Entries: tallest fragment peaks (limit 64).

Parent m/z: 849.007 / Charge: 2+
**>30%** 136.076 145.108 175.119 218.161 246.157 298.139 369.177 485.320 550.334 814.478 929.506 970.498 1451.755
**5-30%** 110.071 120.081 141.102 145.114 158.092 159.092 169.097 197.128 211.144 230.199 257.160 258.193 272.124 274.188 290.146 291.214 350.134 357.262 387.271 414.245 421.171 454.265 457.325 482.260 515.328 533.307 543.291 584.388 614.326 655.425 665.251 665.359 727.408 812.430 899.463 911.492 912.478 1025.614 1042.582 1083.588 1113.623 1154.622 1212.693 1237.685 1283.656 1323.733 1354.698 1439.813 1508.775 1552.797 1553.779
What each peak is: y1 at 175.119, y4 at 515.328, y7 at 814.478, y8 at 929.506, y9 at 1042.582, y10 at 1113.623, y11 at 1212.693, y13 at 1439.813, b1 at 258.193, b2 at 357.262, b3 at 485.320, b4 at 584.388, b5 at 655.425, y1-NH3 at 158.092, y8-H2O at 911.492, y8-NH3 at 912.478, y12-NH3 at 1323.733, a1 at 230.199, a3 at 457.325, cleaved tag at 145.108
Ranked matches:
- (+144.10)-IVQVALN(+0.98)GLENILR - 99%
Explained intensity: 38%
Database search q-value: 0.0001
Order not shown by the fragments: G8-E10, N11-L13

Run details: The origin of the sample is Mus musculus. Recorded for this sample: material: sperm; itraq mix: Cmtm4 knockout and wild type. Proteins were proteolysed with trypsin. The peptides were measured on Q Exactive.